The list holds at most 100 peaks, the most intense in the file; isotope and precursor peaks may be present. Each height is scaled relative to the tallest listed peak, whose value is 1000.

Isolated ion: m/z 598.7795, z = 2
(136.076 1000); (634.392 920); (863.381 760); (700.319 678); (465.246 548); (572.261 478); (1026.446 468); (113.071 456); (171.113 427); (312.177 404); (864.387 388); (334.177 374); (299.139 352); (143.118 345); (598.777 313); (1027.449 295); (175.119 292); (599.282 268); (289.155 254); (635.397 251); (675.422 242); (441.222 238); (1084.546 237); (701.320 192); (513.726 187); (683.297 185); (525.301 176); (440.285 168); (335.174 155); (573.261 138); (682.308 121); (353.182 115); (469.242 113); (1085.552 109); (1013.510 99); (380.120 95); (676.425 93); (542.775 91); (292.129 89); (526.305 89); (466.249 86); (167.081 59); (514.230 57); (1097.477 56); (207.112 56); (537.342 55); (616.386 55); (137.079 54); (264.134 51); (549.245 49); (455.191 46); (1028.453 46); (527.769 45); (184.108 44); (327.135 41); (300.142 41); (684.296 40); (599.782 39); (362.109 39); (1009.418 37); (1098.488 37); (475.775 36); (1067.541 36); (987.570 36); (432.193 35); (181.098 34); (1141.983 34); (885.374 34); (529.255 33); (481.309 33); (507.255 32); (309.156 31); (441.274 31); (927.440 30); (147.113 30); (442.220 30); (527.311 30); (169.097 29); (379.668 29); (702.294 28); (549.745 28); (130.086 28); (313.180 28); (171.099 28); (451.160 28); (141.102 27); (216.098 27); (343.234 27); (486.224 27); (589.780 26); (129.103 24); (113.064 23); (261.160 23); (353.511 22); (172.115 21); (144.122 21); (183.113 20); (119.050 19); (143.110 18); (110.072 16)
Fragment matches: y1 175.119, y2 312.177, y3 441.222, y4 572.261, y5 700.319, y6 863.381, y6²⁺ 432.193, y7 1026.446, y7²⁺ 513.726, y8 1097.477, y8²⁺ 549.245, b2 171.113, b3 334.177, b7 885.374, y5-H2O 682.308, y5-NH3 683.297, y7-NH3 1009.418, a2 143.118, p-H2O²⁺ 589.780, p²⁺ 598.777, internal YQ-CO 264.134, internal YQ 292.129, internal YY-CO 299.139, internal YY 327.135, internal YYQ 455.191, imm(H) 110.072, imm(Y) 136.076, imm(Y) 13C 137.079, a2 13C 144.122, b2 13C 172.115, internal YY-CO 13C 300.142, y2 13C 313.180, y7²⁺ 13C 514.230, y8²⁺ 13C 549.745, y4 13C 573.261, p²⁺ 13C 599.282, p²⁺ 13C2 599.782, y5-NH3 13C 684.296, y5 13C 701.320, y6 13C 864.387, y7 13C 1027.449, y7 13C2 1028.453, y8 13C 1098.488
Proposed peptide: VAYYQMEHR
How sure: confident
Chemical formula: C53H77N15O15S | Precursor mass error: +0.0 ppm | Backbone bonds with an ion: 8 of 8 | Neutral mass: 1195.544 Da

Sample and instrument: The sample analysed here came from Homo sapiens. Acquired with HCD fragmentation.